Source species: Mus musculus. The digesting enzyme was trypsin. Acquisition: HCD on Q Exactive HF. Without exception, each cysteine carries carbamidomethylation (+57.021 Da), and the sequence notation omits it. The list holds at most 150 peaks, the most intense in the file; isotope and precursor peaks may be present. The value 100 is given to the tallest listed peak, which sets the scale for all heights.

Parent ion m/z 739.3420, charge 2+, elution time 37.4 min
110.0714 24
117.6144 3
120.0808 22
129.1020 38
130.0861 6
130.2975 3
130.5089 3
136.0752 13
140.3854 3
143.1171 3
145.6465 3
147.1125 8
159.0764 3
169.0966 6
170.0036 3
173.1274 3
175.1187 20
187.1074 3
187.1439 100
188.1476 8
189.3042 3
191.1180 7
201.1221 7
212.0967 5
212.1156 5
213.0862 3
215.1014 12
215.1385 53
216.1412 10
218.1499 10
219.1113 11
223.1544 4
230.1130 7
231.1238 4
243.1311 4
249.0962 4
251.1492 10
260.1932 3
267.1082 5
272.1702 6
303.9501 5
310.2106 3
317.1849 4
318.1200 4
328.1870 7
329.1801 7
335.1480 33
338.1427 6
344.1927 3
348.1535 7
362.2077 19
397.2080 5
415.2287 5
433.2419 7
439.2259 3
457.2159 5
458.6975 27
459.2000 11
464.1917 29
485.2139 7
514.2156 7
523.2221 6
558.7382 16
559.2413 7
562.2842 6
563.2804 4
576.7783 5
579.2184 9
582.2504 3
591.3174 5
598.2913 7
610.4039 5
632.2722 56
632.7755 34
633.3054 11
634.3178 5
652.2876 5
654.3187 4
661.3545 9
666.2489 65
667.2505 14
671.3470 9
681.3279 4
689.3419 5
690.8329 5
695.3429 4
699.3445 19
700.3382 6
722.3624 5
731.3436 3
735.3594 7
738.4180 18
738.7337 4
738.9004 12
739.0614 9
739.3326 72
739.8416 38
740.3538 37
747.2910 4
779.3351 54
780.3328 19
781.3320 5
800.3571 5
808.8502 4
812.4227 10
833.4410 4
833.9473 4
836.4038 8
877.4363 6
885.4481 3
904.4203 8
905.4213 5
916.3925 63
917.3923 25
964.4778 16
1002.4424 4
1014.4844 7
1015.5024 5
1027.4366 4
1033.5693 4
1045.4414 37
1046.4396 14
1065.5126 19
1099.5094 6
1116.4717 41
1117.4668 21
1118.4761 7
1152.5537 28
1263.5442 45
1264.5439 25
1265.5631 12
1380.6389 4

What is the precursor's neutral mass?
Take the m/z, subtract 1.00728, multiply what remains by 2, and you get 1476.669 Da.

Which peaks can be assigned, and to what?
110.0714 H immonium | 120.0808 F immonium | 173.1274 int. LS-28 | 175.1187 y1 | 187.1439 a2 | 188.1476 a2+i | 191.1180 int. FA-28 | 201.1221 int. LS | 215.1385 b2 | 216.1412 b2+i | 219.1113 int. FA | 223.1544 int. HL-28 | 249.0962 int. EH-18 | 251.1492 int. HL | 267.1082 int. EH | 318.1200 y2-17 | 335.1480 y2 | 338.1427 int. AEH | 344.1927 b3-18 | 348.1535 int. FAE | 362.2077 b3 | 415.2287 b4-18 | 433.2419 b4 | 458.6975 y7(2+) | 459.2000 y7(2+)+i | 464.1917 y3 | 485.2139 int. FAEH | 514.2156 y8-18(2+) | 523.2221 y8(2+) | 558.7382 y9(2+) | 559.2413 y9(2+)+i | 562.2842 b5 | 579.2184 y4 | 632.2722 y10(2+) | 632.7755 y10(2+)+i | 652.2876 b11(2+) | 666.2489 y5 | 667.2505 y5+i | 671.3470 a6 | 681.3279 b6-18 | 699.3445 b6 | 779.3351 y6 | 780.3328 y6+i | 781.3320 y6+2i | 812.4227 b7 | 916.3925 y7 | 917.3923 y7+i | 1014.4844 b9 | 1027.4366 y8-18 | 1045.4414 y8 | 1046.4396 y8+i | 1116.4717 y9 | 1117.4668 y9+i | 1118.4761 y9+2i | 1263.5442 y10 | 1264.5439 y10+i

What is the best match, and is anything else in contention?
{"TIFAEHLSDECR": 0.99}

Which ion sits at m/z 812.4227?
The peak at m/z 812.4227 comes from b7, that is, the first 7 residues (TIFAEHL), charge 1+.

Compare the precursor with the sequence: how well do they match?
The calculated m/z equals 739.3406; accordingly, the error equals +1.8 ppm.